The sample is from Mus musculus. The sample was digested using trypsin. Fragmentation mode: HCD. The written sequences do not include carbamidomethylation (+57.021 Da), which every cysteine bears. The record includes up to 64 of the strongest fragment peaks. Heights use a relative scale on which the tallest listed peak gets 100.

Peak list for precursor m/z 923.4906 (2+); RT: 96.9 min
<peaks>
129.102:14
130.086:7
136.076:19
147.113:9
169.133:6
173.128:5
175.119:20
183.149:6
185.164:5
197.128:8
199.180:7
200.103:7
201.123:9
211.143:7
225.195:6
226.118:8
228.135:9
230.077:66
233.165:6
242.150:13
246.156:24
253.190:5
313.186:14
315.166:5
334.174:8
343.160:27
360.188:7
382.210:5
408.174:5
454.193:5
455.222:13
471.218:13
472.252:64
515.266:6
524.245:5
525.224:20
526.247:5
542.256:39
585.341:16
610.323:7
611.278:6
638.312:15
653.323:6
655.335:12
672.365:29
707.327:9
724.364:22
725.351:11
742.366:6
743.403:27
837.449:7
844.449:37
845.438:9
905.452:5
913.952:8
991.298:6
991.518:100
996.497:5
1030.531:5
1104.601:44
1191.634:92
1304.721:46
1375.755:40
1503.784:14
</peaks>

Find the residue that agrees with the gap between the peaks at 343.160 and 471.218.
Observed difference: 128.058. Matching residue: glutamine (Q). Residue mass: 128.059.

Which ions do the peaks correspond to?
175.119 y1 +R, 246.156 y2 +A, 472.252 y4 +PE, 672.365 y6 +SL, 743.403 y7 +A, 844.449 y8 +T, 991.518 y9 +F, 1104.601 y10 +I, 1191.634 y11 +S, 1304.721 y12 +L, 1375.755 y13 +A, 230.077 b2 +DN, 343.160 b3 +I, 471.218 b4 +Q, 542.256 b5 +A, 655.335 b6 +L, 742.366 b7 +S, 455.222 y4-NH3, 454.193 b4-NH3, 524.245 b5-H2O, 525.224 b5-NH3, 638.312 b6-NH3, 724.364 b7-H2O, 725.351 b7-NH3, 837.449 b8-H2O, 315.166 a3, 173.128 internal-LS-CO, 183.149 internal-LP-CO, 200.103 internal-QA, 201.123 internal-LS, 211.143 internal-LP, 228.135 internal-NI, 242.150 internal-IQ, 313.186 internal-IQA

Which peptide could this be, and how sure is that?
DNIQALSIFTASLPEAR
Probability correct: 99%

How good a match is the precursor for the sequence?
Error +1.9 ppm vs. calculated m/z 923.4889.

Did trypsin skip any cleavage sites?
There are none.

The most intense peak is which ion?
That peak, m/z 991.518, is y9: the last 9 residues (FTASLPEAR), charge 1+.